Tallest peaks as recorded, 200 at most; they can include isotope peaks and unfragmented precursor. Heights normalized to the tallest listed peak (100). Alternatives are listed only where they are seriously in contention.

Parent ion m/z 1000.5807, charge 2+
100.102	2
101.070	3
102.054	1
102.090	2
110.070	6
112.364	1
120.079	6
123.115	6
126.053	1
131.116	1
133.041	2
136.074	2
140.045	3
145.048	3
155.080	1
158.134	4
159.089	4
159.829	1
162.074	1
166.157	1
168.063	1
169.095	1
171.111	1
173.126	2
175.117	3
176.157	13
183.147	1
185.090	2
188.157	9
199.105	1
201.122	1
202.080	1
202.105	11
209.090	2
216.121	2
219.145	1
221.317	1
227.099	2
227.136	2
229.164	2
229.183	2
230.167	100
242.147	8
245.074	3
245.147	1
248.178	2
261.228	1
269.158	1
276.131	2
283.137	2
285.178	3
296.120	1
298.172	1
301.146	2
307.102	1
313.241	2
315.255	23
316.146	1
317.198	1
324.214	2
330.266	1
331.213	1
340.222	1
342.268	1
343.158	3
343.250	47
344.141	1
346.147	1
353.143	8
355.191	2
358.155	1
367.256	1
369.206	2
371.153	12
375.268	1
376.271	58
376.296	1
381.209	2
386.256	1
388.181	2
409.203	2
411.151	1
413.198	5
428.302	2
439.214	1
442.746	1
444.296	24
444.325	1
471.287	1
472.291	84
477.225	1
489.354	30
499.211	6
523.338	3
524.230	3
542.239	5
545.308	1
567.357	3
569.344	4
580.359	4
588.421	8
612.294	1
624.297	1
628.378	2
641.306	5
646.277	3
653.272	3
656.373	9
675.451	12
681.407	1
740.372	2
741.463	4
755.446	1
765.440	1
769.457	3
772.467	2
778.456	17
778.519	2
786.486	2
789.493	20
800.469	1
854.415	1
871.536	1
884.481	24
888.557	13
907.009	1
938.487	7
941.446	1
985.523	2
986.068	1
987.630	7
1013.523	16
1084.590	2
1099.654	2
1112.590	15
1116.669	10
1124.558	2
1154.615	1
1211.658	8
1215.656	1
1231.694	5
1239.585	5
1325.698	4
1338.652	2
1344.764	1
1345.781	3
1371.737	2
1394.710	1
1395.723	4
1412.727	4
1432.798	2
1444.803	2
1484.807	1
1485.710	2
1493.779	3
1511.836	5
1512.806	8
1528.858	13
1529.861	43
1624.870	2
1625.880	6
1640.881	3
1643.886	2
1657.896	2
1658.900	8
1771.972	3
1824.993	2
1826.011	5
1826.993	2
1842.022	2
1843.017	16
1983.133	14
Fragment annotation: [(102.054, "Imm-E"), (173.126, "int. SL-CO"), (185.090, "int. PS"), (199.105, "int. EP-CO"), (201.122, "int. SL"), (202.080, "int. NS"), (209.090, "int. EP-H2O"), (227.099, "int. EP"), (230.167, "cleaved tag"), (245.074, "int. DE"), (283.137, "int. VNS-H2O"), (298.172, "int. PSL"), (301.146, "int. VNS"), (315.255, "a1"), (316.146, "int. SLD"), (343.250, "b1"), (344.141, "int. DEV"), (358.155, "int. LDE"), (376.271, "y1"), (413.198, "int. PSLD"), (444.296, "a2"), (472.291, "b2"), (489.354, "y2"), (542.239, "int. PSLDE"), (569.344, "b3"), (588.421, "y3"), (628.378, "a4"), (641.306, "int. PSLDEV"), (656.373, "b4"), (675.451, "y4"), (741.463, "a5"), (769.457, "b5"), (772.467, "y5-NH3"), (789.493, "y5"), (871.536, "y6-NH3"), (884.481, "b6"), (888.557, "y6"), (985.523, "a7"), (987.630, "y7"), (1013.523, "b7"), (1084.590, "a8"), (1112.590, "b8"), (1116.669, "y8"), (1211.658, "b9"), (1231.694, "y9"), (1325.698, "b10"), (1394.710, "b11-H2O"), (1412.727, "b11"), (1493.779, "b12-H2O"), (1511.836, "y12-NH3"), (1528.858, "y12"), (1624.870, "b13"), (1640.881, "y13-NH3"), (1657.896, "y13")]
Proposed sequence: [+229.1629]-LEPSLDEVVNSVLK[+229.1629]
Probability: 99%
PTMs: a TMT 6/10/11-plex tag on the N-terminus and a TMT 6/10/11-plex tag on K14
Elemental formula: C84[13C]8H156N18[15N]2O28
Monoisotopic mass: 1999.1607 Da
Precursor mass error: -6.9 ppm
Source protein: Proteasome-associated protein ECM29 homolog (NEMVEDRAFT_v1g100515, A7S164)
Position in protein: 1586-1599
Species: Nematostella vectensis

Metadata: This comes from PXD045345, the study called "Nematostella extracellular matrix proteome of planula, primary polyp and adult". The analysed material came from Nematostella vectensis. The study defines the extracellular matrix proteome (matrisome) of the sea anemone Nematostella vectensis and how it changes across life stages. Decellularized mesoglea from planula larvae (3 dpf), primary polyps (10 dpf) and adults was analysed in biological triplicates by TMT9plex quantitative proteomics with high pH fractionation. Sample details: material: decellularized mesoglea (extracellular matrix). The protease here was trypsin. Measured on Q Exactive.